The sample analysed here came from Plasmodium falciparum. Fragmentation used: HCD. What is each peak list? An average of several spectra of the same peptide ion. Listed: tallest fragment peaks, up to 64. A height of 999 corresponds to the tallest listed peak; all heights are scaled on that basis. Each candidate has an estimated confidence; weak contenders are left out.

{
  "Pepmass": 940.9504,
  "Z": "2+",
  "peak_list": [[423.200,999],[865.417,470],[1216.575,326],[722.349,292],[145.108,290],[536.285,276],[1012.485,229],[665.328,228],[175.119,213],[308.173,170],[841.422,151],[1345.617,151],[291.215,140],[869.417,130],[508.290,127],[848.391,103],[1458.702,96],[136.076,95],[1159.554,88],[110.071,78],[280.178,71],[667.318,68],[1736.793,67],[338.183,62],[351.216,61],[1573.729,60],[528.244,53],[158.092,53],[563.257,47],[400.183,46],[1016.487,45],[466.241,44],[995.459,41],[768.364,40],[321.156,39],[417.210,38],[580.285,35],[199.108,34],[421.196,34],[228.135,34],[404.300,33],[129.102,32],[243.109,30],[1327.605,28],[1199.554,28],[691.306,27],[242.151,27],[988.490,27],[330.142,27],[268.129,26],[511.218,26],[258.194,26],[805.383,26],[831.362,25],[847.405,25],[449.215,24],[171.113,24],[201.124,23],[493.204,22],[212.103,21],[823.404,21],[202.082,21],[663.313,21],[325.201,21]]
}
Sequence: [iTRAQ4plex]-YDLEGFFPTSNQYR
Probability: 99%
Could also be: none
Theoretical neutral mass: 1879.8863 Da
Matched intensity: 87%
Cleavages seen: 13 of 13
Peak labels:
  136.076 Imm-Y
  145.108 whole tag
  158.092 y1-NH3
  171.113 int(PT-CO)
  175.119 y1
  199.108 int(PT)
  202.082 int(SN)
  243.109 int(NQ)
  280.178 a1
  308.173 b1
  321.156 y2-NH3
  330.142 int(SNQ)
  338.183 y2
  400.183 int(PTSN)
  423.200 b2
  449.215 y3-NH3
  466.241 y3
  493.204 int(SNQY)
  508.290 a3
  528.244 int(PTSNQ)
  536.285 b3
  563.257 y4-NH3
  580.285 y4
  665.328 b4
  667.318 y5
  691.306 int(PTSNQY)
  722.349 b5
  768.364 y6
  841.422 a6
  847.405 y7-H2O
  848.391 y7-NH3
  865.417 y7
  869.417 b6
  988.490 a7
  995.459 y8-NH3
  1012.485 y8
  1016.487 b7
  1159.554 y9
  1199.554 y10-NH3
  1216.575 y10
  1327.605 y11-H2O
  1345.617 y11
  1458.702 y12
  1573.729 y13